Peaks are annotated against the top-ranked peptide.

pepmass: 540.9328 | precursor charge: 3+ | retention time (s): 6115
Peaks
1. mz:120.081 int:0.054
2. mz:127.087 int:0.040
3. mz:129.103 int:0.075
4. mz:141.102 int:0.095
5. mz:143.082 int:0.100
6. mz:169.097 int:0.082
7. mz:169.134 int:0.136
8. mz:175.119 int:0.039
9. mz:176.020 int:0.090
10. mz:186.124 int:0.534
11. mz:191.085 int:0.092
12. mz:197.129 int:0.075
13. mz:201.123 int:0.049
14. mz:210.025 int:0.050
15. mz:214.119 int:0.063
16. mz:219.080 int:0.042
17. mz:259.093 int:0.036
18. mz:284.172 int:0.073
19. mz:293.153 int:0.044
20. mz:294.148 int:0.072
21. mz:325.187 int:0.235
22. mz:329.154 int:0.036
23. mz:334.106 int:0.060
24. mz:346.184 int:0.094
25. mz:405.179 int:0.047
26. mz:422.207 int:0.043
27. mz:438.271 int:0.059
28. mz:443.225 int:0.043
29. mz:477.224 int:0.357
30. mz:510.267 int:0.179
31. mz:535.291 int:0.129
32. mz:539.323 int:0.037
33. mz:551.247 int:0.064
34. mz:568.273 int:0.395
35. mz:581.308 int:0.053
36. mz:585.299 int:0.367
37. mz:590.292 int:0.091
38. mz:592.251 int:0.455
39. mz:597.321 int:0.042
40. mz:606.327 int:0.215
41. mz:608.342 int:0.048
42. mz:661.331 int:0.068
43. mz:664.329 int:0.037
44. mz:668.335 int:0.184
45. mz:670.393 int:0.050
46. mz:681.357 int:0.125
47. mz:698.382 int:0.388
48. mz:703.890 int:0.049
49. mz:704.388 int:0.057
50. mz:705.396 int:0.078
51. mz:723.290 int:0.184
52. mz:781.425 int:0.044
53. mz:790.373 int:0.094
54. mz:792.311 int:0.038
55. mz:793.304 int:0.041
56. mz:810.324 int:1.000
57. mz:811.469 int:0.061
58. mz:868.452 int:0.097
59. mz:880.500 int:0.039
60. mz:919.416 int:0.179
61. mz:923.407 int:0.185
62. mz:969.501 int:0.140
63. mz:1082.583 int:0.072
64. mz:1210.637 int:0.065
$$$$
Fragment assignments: y(1) = 175.119 | y(3) = 346.184 | y(4) = 477.224 | y(5) = 592.251 | y(6) = 723.290 | y(7) = 810.324 | y(8) = 923.407 | b(5) = 585.299 | b(5)^2+ = 293.153 | b(6) = 698.382 | b(7) = 811.469 | y(3)-17 = 329.154 | y(7)-18 = 792.311 | y(7)-17 = 793.304 | b(5)-17 = 568.273 | b(6)-17 = 681.357 | a(6) = 670.393 | int(SM-28) = 191.085 | int(IS) = 201.123 | int(SM) = 219.080 | int(SMD) = 334.106
Peptide candidates:
1) KVENNLISMDMNGR (almost certain)
Elemental formula: C65H113N21O23S2; Calculated mass: 1619.7760 Da; Mass error: +0.4 ppm; Matched intensity: 50%; Cleavages seen: 8 of 13; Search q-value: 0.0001; Precursor neutral mass: 1619.777 Da; Order not shown by the fragments: K1-N5, N12-G13

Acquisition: Recorded for this sample: organism: Helicobacter pylori. The protease used was trypsin.